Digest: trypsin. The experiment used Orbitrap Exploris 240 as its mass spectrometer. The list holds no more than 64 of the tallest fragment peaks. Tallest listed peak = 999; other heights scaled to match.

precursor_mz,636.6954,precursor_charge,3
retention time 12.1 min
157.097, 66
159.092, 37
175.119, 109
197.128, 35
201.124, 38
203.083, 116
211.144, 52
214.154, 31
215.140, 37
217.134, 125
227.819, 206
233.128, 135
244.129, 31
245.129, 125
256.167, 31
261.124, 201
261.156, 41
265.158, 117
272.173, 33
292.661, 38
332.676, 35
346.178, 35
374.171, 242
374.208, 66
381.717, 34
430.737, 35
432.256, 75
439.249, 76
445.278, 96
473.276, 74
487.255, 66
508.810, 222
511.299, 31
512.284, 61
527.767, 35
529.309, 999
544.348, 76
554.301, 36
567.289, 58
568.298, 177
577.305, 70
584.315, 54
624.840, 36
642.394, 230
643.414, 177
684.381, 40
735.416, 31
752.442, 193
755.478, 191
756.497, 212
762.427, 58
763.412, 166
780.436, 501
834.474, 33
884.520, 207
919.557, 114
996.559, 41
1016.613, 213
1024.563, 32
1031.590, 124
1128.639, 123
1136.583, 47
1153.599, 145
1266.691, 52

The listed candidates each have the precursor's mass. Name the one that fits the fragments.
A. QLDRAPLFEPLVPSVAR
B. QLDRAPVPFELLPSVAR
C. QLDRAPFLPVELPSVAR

Answer: B
Matching b and y ions: 6 for A, 17 for B and 8 for C.

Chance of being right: 99%
Assignments:
529.309 y5
780.436 b7
374.171 PFE internal
642.394 y6
884.520 y8
752.442 a7
755.478 y7
568.298 b10-H2O(2+)
763.412 b7-NH3
1153.599 b10
217.134 PF-CO internal
245.129 PF internal
1031.590 y9
1128.639 y10
265.158 y5(2+)
175.119 y1
439.249 b8(2+)
432.256 y4
577.305 b10(2+)
487.255 PFEL internal
512.284 y5-NH3
762.427 b7-H2O
567.289 b5-NH3
584.315 b5
211.144 LP internal
1266.691 b11
1136.583 b10-NH3
996.559 a9
292.661 b5(2+)
624.840 b11-H2O(2+)
430.737 b8-NH3(2+)
332.676 b6-NH3(2+)
197.128 PV internal
381.717 b7-H2O(2+)
1024.563 b9
214.154 a2
511.299 y5-H2O